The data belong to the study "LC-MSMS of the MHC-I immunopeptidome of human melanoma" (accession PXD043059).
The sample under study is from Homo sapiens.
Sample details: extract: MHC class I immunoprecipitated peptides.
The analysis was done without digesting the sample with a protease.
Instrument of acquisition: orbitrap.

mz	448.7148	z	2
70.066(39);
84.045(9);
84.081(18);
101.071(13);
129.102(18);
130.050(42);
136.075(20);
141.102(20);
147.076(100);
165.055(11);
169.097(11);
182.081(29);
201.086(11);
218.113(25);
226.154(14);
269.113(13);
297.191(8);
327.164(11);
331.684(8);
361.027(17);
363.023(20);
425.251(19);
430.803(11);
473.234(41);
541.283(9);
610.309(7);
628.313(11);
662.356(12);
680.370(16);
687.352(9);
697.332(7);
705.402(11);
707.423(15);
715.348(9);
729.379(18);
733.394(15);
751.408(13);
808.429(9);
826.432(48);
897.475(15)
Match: AQRNASSY - high
Modifications: none
Backbone bonds with an ion: 4 of 7
Source protein: Inositol 1,4,5-trisphosphate-gated calcium channel ITPR3 (ITPR3, Q14573)
Location: 1562-1569
Organism: Homo sapiens
Observed mass: 895.415 Da
Residues whose order the peaks leave open: A1-Q2, R3-A5
Explained peaks: 182.08 y1, 269.11 y2, 697.33 y6, 541.28 b5, 628.31 b6, 715.35 b7, 610.31 b6-18, 687.35 a7, 84.05 imm. Q-17, 101.07 imm. Q, 136.08 imm. Y